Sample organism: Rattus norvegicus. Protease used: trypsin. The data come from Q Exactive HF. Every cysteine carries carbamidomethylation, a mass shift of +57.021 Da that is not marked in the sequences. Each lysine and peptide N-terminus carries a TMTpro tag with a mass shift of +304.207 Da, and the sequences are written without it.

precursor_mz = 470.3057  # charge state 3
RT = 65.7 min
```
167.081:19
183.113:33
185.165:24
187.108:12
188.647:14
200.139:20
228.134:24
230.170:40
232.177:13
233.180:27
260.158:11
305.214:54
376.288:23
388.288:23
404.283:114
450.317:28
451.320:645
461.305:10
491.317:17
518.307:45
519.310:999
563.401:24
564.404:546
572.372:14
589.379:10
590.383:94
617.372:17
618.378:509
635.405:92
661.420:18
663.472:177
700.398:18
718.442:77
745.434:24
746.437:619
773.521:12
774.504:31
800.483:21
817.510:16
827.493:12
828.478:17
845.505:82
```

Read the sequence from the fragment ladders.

With a charge of 3+, the precursor at m/z 470.3057 amounts to 1407.895 Da as a neutral molecule.

y series, reading in from the C-terminus, initial value water plus a proton (19.018):
y1 451.320: +432.302 = K(+304.21)
y2 564.404: +113.084 = L/I
y3 663.472: +99.068 = V
Last y ion to whole peptide (MH+): 745.43 = a gap, not read here

The b series is read from the N-terminus and starts from a proton (1.007):
b1 404.283: +403.276 = V with the terminal +304.21
b2 519.310: +115.027 = D
b3 618.378: +99.068 = V
b4 746.437: +128.059 = Q
b5 845.505: +99.068 = V
Gap from the last b ion to MH+ - H2O: 545.39 = a gap that could be K(+304.21) + L/I

So the match is VDVQVLK, and its mass works out to 1407.895 Da. The masses do not tell L from I, so that choice is not read from the ladders.

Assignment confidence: 0.99
Marked peaks: 200.139 int(VQ-CO); 228.134 int(VQ); 305.214 tag ion; 376.288 a1; 404.283 b1; 451.320 y1; 491.317 a2; 519.310 b2; 564.404 y2; 590.383 a3; 618.378 b3; 663.472 y3; 718.442 a4; 746.437 b4; 773.521 y4-H2O; 774.504 y4-NH3; 817.510 a5; 827.493 b5-H2O; 828.478 b5-NH3; 845.505 b5